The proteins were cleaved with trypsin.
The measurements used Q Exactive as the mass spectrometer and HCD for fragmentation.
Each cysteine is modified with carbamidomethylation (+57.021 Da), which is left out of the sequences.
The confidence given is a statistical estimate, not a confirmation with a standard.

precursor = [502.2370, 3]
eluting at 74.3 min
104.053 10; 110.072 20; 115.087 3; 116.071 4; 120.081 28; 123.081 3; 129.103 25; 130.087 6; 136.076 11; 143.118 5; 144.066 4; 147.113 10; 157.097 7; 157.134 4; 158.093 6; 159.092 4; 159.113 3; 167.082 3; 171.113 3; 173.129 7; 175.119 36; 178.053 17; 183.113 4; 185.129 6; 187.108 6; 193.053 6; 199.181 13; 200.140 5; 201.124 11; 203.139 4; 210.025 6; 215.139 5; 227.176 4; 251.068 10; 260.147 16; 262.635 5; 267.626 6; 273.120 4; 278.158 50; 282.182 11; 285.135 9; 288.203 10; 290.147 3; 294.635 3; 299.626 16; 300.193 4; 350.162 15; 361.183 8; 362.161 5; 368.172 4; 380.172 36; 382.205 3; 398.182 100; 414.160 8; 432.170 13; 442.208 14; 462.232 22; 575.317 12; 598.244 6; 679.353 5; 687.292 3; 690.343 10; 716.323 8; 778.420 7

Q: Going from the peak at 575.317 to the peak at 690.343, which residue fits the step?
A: It works out to 115.026, which fits aspartate (D) (residue mass 115.027).

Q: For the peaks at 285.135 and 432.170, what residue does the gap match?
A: Taking the difference yields 147.035, in agreement with methionine (M) with oxidation, residue mass 147.035.

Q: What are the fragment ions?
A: y1 at 175.12; y2 at 290.15; y3 at 361.18; y4 at 462.23; y5 at 575.32; y6 at 690.34; b2 at 285.14; b3 at 432.17; b6 at 687.29; y1-NH3 at 158.09; y2-NH3 at 273.12; b3-CH4SO at 368.17; b3-H2O at 414.16; b5-H2O at 598.24; b5-H2O++ at 299.63; immonium M at 104.05; immonium H at 110.07; immonium F at 120.08

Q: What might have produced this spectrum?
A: HFM[Oxidation]PSAQDLTADR (confidence 0.99)

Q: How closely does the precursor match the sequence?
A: Referenced to the computed m/z of 502.2332, the error is +7.7 ppm.

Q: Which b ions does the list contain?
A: b2, b3 and b6.

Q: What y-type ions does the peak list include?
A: y1, y2, y3, y4, y5 and y6.